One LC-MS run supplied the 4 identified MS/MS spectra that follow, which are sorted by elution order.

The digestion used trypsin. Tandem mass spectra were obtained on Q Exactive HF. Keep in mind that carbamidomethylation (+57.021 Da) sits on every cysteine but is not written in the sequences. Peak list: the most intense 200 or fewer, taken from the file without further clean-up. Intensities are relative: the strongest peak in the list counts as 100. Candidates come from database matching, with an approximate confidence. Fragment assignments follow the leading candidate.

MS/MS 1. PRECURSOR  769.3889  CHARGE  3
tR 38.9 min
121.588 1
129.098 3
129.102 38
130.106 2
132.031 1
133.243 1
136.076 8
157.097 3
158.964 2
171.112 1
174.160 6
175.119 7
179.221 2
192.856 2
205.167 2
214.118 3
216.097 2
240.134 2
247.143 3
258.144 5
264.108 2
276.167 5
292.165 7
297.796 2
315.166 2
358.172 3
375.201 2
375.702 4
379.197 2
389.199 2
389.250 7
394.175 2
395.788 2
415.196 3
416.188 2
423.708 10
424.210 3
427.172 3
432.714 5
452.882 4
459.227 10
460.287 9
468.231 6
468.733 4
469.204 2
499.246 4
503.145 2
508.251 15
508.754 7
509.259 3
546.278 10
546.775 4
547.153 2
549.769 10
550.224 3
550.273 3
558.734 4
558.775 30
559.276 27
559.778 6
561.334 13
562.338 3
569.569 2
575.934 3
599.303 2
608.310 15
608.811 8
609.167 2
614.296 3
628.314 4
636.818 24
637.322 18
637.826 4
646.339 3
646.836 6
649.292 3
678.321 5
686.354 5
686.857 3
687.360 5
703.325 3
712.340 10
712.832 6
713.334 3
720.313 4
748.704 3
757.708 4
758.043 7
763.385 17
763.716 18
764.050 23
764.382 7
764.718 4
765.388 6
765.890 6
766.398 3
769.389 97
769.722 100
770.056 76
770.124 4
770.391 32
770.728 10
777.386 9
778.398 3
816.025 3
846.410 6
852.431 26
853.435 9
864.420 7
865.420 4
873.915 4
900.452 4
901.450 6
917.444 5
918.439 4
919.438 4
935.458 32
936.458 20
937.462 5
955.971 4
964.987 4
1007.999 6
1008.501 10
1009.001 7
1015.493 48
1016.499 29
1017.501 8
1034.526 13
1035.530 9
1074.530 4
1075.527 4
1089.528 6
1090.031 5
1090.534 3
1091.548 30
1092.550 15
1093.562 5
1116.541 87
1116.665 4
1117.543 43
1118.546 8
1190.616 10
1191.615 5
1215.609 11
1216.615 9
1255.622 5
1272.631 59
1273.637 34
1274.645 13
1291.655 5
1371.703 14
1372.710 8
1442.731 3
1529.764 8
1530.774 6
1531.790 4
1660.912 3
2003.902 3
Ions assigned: y1 at 175.119, y2 at 276.167, y3 at 389.250, y4 at 460.287, y5 at 561.334, y8 at 852.431, y9 at 1015.493, y9^2+ at 508.251, y10 at 1116.541, y10^2+ at 558.775, y11 at 1215.609, y11^2+ at 608.310, y12 at 1272.631, y12^2+ at 636.818, y13 at 1371.703, y13^2+ at 686.354, y14 at 1442.731, y15 at 1529.764, y18^2+ at 900.452, y20^2+ at 1007.999, y21^2+ at 1089.528, b2 at 292.165, b3 at 379.197, b6 at 678.321, b7 at 777.386, b7^2+ at 389.199, b8 at 864.420, b8^2+ at 432.714, b9 at 935.458, b9^2+ at 468.231, b10 at 1034.526, b11 at 1091.548, b11^2+ at 546.278, b12 at 1190.616, b13 at 1291.655, b13^2+ at 646.339, y9-H2O^2+ at 499.246, y10-H2O^2+ at 549.769, y11-H2O^2+ at 599.303, y19-NH3^2+ at 955.971, b8-H2O at 846.410, b8-H2O^2+ at 423.708, b9-H2O at 917.444, b9-H2O^2+ at 459.227, precursor-H2O^3+ at 763.385, precursor^3+ at 769.389, int VG-CO at 129.102, int VG at 157.097, int AV at 171.112, int NV at 214.118, int SQ at 216.097, int VSA-H2O at 240.134, int VSA at 258.144, int SAVG at 315.166, int GNVS at 358.172, immonium Y at 136.076, int VG-CO isotope at 130.106, b8-H2O^2+ isotope at 424.210, b9^2+ isotope at 468.733, y9^2+ isotope at 508.754, y9^2+ 2nd isotope at 509.259, b11^2+ isotope at 546.775, y10-H2O^2+ isotope at 550.273, y10^2+ isotope at 559.276, y10^2+ 2nd isotope at 559.778, y5 isotope at 562.338, y11^2+ isotope at 608.811, y12^2+ isotope at 637.322, y12^2+ 2nd isotope at 637.826, y13^2+ isotope at 686.857, y13^2+ 2nd isotope at 687.360, precursor-H2O^3+ isotope at 763.716, precursor-H2O^3+ 2nd isotope at 764.050, precursor-H2O^3+ 3rd isotope at 764.382, precursor^3+ isotope at 769.722, precursor^3+ 2nd isotope at 770.056, precursor^3+ 3rd isotope at 770.391, y8 isotope at 853.435, b8 isotope at 865.420, b9 isotope at 936.458, b9 2nd isotope at 937.462, y20^2+ isotope at 1008.501, y20^2+ 2nd isotope at 1009.001, y9 isotope at 1016.499, y9 2nd isotope at 1017.501, b10 isotope at 1035.530, y21^2+ isotope at 1090.031, y21^2+ 2nd isotope at 1090.534, b11 isotope at 1092.550, b11 2nd isotope at 1093.562, y10 isotope at 1117.543, y10 2nd isotope at 1118.546, b12 isotope at 1191.615, y11 isotope at 1216.615, y12 isotope at 1273.637, y12 2nd isotope at 1274.645, y13 isotope at 1372.710, y15 isotope at 1530.774, y15 2nd isotope at 1531.790
First choice: KYSQGNVSAVGVTYD[Dehydrated]GHTALTR - highly likely, 85%
Mods: dehydration on D15
Residues the ladder does not order: G5-N6, D15-H17

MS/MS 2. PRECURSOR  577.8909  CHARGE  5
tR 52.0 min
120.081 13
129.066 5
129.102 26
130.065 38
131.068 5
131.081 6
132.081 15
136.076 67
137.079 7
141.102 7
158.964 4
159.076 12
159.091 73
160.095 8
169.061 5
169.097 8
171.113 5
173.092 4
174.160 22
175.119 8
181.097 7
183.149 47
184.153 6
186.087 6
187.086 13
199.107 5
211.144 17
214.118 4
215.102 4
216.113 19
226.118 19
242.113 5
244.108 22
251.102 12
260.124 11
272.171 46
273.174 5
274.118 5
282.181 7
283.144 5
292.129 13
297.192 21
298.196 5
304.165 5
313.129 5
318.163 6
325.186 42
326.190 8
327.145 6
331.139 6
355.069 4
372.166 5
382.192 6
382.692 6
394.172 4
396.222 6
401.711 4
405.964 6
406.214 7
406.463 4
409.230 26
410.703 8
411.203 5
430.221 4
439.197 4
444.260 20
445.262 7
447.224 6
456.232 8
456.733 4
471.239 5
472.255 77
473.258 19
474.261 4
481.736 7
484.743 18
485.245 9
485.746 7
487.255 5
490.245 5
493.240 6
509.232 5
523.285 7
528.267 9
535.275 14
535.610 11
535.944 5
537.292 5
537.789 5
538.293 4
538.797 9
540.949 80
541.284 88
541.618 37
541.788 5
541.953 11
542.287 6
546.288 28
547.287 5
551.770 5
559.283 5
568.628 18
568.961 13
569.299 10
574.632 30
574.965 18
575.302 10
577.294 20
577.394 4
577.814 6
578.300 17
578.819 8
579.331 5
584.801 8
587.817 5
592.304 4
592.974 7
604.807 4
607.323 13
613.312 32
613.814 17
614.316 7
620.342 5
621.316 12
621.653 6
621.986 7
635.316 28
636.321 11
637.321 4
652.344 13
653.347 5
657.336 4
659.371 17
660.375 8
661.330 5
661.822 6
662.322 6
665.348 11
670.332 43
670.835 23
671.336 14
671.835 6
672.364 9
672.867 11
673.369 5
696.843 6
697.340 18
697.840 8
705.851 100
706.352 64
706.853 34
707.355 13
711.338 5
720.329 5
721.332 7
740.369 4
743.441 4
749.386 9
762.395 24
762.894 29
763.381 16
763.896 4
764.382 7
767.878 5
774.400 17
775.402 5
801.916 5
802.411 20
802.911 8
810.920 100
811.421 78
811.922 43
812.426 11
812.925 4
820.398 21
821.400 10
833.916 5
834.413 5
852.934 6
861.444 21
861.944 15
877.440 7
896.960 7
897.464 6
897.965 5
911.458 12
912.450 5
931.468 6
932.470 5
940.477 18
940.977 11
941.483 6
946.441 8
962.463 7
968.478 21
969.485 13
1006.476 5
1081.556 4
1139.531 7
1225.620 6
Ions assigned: y1 at 175.119, y2 at 272.171, y3 at 409.230, y4 at 546.288, y5 at 659.371, y6 at 774.400, y7 at 911.458, y7^2+ at 456.232, y8 at 968.478, y8^2+ at 484.743, y9 at 1081.556, y9^2+ at 541.284, y10^2+ at 584.801, y11 at 1225.620, y11^2+ at 613.312, y12^2+ at 670.332, y12^3+ at 447.224, y13^2+ at 705.851, y14^2+ at 762.395, y15^2+ at 810.920, y15^3+ at 540.949, y16^2+ at 861.444, y16^3+ at 574.632, y17^2+ at 896.960, y18^2+ at 940.477, b2 at 169.097, b3 at 226.118, b4 at 325.186, b5 at 472.255, b6 at 635.316, b7 at 763.381, b8 at 820.398, b9 at 1006.476, y12-H2O^2+ at 661.330, y12-NH3^2+ at 661.822, y13-H2O^2+ at 696.843, y13-NH3^2+ at 697.340, y15-H2O^2+ at 801.916, y15-NH3^2+ at 802.411, y16-NH3^2+ at 852.934, y18-H2O^2+ at 931.468, a2 at 141.102, a4 at 297.192, a5 at 444.260, a6 at 607.323, int AG at 129.066, int SA-CO at 131.081, int SA at 159.076, int LG at 171.113, int AT at 173.092, int TP-H2O at 181.097, int PI-CO at 183.149, int QG at 186.087, int TP at 199.107, int PI at 211.144, int GW-CO at 216.113, int SAT-H2O at 242.113, int GW at 244.108, int SAT at 260.124, int WS at 274.118, int PIA at 282.181, int YQ at 292.129, int GVF at 304.165, int GWS-H2O at 313.129, int GWS at 331.139, int QGW at 372.166, int PIAN at 396.222, int FYQ at 439.197, immonium F at 120.081, immonium Y at 136.076, immonium W at 159.091, immonium Y isotope at 137.079, immonium W isotope at 160.095, int PI-CO isotope at 184.153, y2 isotope at 273.174, a4 isotope at 298.196, b4 isotope at 326.190, a5 isotope at 445.262, y7^2+ isotope at 456.733, b5 isotope at 473.258, b5 2nd isotope at 474.261, y8^2+ isotope at 485.245, y8^2+ 2nd isotope at 485.746, y9^2+ isotope at 541.788, y9^2+ 2nd isotope at 542.287, y4 isotope at 547.287, y16^3+ isotope at 574.965, y16^3+ 2nd isotope at 575.302, y11^2+ isotope at 613.814, y11^2+ 2nd isotope at 614.316, b6 isotope at 636.321, b6 2nd isotope at 637.321, y5 isotope at 660.375, y12-NH3^2+ isotope at 662.322, y12^2+ isotope at 670.835, y12^2+ 2nd isotope at 671.336, y12^2+ 3rd isotope at 671.835, y13-NH3^2+ isotope at 697.840, y13^2+ isotope at 706.352, y13^2+ 2nd isotope at 706.853, y13^2+ 3rd isotope at 707.355, y14^2+ isotope at 762.894, b7 isotope at 764.382, y6 isotope at 775.402, y15-NH3^2+ isotope at 802.911, y15^2+ isotope at 811.421, y15^2+ 2nd isotope at 811.922, y15^2+ 3rd isotope at 812.426, b8 isotope at 821.400, y16^2+ isotope at 861.944, y17^2+ isotope at 897.464, y17^2+ 2nd isotope at 897.965, y18^2+ isotope at 940.977, y18^2+ 2nd isotope at 941.483, y8 isotope at 969.485
First choice: PAGVFYQGWSATPIANGSLGHDIHHPR - almost certain, 99%
Mods: none
Residues the ladder does not order: P1-A2

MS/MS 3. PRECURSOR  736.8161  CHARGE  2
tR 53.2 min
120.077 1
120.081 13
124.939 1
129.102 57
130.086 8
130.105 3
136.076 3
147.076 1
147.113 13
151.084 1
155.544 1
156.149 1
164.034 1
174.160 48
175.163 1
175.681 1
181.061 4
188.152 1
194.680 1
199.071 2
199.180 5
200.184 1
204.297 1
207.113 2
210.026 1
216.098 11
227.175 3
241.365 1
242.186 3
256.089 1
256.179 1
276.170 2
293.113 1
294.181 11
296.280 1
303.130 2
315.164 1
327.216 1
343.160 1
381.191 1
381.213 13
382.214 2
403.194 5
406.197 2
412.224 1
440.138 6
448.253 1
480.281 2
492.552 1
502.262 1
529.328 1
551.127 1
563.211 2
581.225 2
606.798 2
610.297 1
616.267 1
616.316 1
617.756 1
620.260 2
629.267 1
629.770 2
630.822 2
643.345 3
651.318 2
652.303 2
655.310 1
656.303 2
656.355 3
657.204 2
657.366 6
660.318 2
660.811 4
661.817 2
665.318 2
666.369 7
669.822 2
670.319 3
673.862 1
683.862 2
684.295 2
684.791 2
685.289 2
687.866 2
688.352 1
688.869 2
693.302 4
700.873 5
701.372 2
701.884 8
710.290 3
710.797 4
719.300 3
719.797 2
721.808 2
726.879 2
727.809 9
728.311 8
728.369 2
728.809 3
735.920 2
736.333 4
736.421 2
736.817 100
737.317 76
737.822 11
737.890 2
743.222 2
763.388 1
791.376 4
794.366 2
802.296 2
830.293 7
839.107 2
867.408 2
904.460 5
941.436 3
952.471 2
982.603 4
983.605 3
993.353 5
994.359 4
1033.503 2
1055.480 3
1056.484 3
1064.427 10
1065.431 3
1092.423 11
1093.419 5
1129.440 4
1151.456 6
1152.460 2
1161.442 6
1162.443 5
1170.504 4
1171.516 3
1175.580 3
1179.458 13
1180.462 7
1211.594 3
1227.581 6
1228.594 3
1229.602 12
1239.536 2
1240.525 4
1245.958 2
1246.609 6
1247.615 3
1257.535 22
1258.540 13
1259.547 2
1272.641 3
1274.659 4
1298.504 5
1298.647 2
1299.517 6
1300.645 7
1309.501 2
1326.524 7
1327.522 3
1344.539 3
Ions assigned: y1 at 147.113, y2 at 294.181, y3 at 381.213, y4 at 480.281, y5 at 643.345, y6 at 794.366, y7 at 941.436, y8 at 1055.480, y9 at 1170.504, y10 at 1257.535, y10^2+ at 629.267, y11^2+ at 693.302, b2 at 216.098, b3 at 303.130, b7 at 830.293, b8 at 993.353, b9 at 1092.423, b10 at 1179.458, b11 at 1326.524, y1-H2O at 129.102, y1-NH3 at 130.086, y2-H2O at 276.170, y10-H2O at 1239.536, y11-H2O^2+ at 684.295, y11-NH3^2+ at 684.791, b2-NH3 at 199.071, b10-H2O at 1161.442, b11-NH3 at 1309.501, a7 at 802.296, a9 at 1064.427, a10 at 1151.456, precursor-H2O^2+ at 727.809, precursor^2+ at 736.817, immonium F at 120.081, immonium Y at 136.076, y1-H2O isotope at 130.105, y3 isotope at 382.214, y10^2+ isotope at 629.770, y11-NH3^2+ isotope at 685.289, precursor-H2O^2+ isotope at 728.311, precursor-H2O^2+ 2nd isotope at 728.809, precursor^2+ isotope at 737.317, precursor^2+ 2nd isotope at 737.822, b8 isotope at 994.359, y8 isotope at 1056.484, a9 isotope at 1065.431, b9 isotope at 1093.419, a10 isotope at 1152.460, b10-H2O isotope at 1162.443, y9 isotope at 1171.516, b10 isotope at 1180.462, y10 isotope at 1258.540, y10 2nd isotope at 1259.547, b11 isotope at 1327.522
First choice: SQSDNFEYVSFK + a sodium ion in place of a proton (+21.982 Da) (site open) - highly likely, 90%

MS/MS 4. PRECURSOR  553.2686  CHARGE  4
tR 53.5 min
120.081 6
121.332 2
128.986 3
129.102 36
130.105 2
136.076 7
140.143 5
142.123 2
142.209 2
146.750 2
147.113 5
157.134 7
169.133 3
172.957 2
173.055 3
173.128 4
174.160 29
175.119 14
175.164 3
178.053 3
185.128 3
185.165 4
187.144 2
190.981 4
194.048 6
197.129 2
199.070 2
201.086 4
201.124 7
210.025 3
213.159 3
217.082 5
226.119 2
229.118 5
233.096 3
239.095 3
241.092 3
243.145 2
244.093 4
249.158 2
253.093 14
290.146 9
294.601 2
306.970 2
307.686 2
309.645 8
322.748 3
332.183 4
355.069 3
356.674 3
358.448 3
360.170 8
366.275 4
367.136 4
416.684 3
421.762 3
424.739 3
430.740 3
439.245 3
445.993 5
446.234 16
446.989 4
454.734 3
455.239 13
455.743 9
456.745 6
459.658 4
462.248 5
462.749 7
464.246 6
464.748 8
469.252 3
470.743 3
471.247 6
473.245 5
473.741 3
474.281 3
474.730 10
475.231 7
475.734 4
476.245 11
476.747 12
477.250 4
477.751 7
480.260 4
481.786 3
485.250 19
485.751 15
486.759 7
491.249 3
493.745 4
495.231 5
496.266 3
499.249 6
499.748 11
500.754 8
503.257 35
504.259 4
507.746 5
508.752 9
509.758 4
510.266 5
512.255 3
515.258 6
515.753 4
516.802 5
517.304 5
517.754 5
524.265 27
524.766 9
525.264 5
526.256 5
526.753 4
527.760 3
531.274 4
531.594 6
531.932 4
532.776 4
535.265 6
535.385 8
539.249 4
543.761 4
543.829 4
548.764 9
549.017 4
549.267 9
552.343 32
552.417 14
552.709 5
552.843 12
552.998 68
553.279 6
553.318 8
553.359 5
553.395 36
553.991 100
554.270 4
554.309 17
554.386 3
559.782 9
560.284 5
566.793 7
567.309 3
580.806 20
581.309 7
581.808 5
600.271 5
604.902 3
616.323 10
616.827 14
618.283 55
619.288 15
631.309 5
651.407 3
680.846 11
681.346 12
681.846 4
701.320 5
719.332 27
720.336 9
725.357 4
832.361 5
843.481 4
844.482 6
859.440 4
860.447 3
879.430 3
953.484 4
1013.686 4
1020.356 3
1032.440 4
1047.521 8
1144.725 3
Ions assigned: y1 at 175.119, y2 at 290.146, y4 at 446.234, y5 at 503.257, y6 at 618.283, y6^2+ at 309.645, y7 at 719.332, y7^2+ at 360.170, b2 at 253.093, b3 at 367.136, b4 at 495.231, b8^2+ at 474.730, b9 at 1047.521, b9^2+ at 524.265, b10^2+ at 580.806, b11^2+ at 616.323, b12^2+ at 680.846, b14^3+ at 531.594, y5-H2O at 485.250, y6-H2O at 600.271, y7-H2O at 701.320, y8-H2O at 832.361, y8-H2O^2+ at 416.684, y10-H2O at 1032.440, b9-H2O^2+ at 515.258, b9-NH3^2+ at 515.753, precursor-H2O^4+ at 548.764, int IA-CO at 157.134, int PV-CO at 169.133, int N[Deamidated]G at 173.055, int IA at 185.128, int VI-CO at 185.165, int PV at 197.129, int TN[Deamidated]-H2O at 199.070, int AE at 201.086, int EV-CO at 201.124, int VI at 213.159, int TN[Deamidated] at 217.082, int EV at 229.118, int MT at 233.096, int NK at 243.145, b8^2+ isotope at 475.231, b8^2+ 2nd isotope at 475.734, y5 isotope at 504.259, b9^2+ isotope at 524.766, b9^2+ 2nd isotope at 525.264, b14^3+ isotope at 531.932, precursor-H2O^4+ isotope at 549.017, precursor-H2O^4+ 2nd isotope at 549.267, b10^2+ isotope at 581.309, b10^2+ 2nd isotope at 581.808, b11^2+ isotope at 616.827, y6 isotope at 619.288, b12^2+ isotope at 681.346, b12^2+ 2nd isotope at 681.846, y7 isotope at 720.336
First choice: DHNKPVQEVIAEMTN[Deamidated]GGVDR - highly likely, 90%
Mods: deamidation on N15
Residues the ladder does not order: D1-H2, P5-E8, G17-V18